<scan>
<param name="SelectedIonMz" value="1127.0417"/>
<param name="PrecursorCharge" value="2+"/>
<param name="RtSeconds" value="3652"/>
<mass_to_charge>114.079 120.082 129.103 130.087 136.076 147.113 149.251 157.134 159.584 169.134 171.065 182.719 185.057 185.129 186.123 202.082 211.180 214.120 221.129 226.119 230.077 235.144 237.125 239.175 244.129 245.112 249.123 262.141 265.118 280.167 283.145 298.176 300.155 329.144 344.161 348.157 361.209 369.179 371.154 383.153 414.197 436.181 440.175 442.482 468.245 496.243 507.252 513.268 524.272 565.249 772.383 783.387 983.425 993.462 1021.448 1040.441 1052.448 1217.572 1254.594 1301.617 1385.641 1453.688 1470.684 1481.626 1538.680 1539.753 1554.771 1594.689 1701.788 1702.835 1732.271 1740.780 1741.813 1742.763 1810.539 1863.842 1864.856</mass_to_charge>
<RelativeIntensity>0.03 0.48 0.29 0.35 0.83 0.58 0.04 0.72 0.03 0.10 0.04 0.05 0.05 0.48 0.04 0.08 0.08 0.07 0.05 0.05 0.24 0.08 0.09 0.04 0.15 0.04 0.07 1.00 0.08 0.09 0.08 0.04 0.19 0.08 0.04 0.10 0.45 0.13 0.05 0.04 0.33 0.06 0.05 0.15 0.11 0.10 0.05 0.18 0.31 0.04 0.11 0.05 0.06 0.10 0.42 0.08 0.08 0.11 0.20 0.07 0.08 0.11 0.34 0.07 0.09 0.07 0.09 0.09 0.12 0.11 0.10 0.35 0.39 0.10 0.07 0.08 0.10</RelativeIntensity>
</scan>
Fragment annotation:
imm(F) 120.082
y1-H2O 129.103
y1-NH3 130.087
imm(Y) 136.076
y1 147.113
a2 157.134
b2 185.129
int(NV-CO) 186.123
int(DN-CO) 202.082
int(NV) 214.120
int(TF-CO) 221.129
int(DN) 230.077
int(TY-CO) 237.125
y2-H2O 244.129
y2-NH3 245.112
int(TF) 249.123
y2 262.141
int(TY) 265.118
int(PVT-H2O) 280.167
int(PVT) 298.176
b3 300.155
int(DNV) 329.144
y3 361.209
b4 414.197
b5-NH3 496.243
y4-NH3 507.252
b5 513.268
y4 524.272
y6 772.383
b8 783.387
a10 993.462
b10 1021.448
b12 1217.572
b13-NH3 1301.617
y12 1470.684
y15 1740.780
Interpretation: AIDNVGNVSEPVTYTFYVDK + a sodium ion in place of a proton (+21.982 Da) (site open)
Estimated confidence: very likely, 90%
Other possibilities: none in contention
Precursor neutral mass: 2252.069 Da

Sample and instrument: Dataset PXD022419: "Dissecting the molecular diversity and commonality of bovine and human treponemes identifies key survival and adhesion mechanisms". Sample conditions: material: cell pellet. Proteins were cut into peptides with trypsin. Instrument: Q Exactive.